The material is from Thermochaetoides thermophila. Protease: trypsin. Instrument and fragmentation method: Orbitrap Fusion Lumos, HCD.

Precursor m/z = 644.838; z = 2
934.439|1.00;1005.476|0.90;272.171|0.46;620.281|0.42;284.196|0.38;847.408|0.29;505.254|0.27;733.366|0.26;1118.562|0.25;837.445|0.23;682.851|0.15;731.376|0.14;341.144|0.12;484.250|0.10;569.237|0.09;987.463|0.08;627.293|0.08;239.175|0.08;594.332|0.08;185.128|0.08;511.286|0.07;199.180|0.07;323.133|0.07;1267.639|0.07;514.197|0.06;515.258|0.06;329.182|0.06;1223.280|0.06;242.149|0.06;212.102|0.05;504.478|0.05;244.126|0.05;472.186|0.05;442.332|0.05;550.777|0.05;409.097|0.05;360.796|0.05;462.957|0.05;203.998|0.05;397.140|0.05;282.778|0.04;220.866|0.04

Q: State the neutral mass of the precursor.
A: Multiplying (m/z − 1.00728) by 2 gives a neutral mass of 1287.661 Da.

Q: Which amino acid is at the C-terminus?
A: That is arginine (R).

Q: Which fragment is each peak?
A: y4 at 505.254, y5 at 620.281, y6 at 733.366, y7 at 847.408, y8 at 934.439, y9 at 1005.476, y10 at 1118.562, b3 at 284.196, y9-H2O at 987.463, y10-H2O++ at 550.777, LA internal at 185.128

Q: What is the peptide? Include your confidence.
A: GILASNLDMAQR
P(correct): 0.99
Probable co-eluting peptide: PQDMPPPGGYEAVQYKR (3+, m/z 644.98): b3 at 341.144, b4 at 472.186, b5 at 569.237, y4 at 594.332, y11 at 1267.639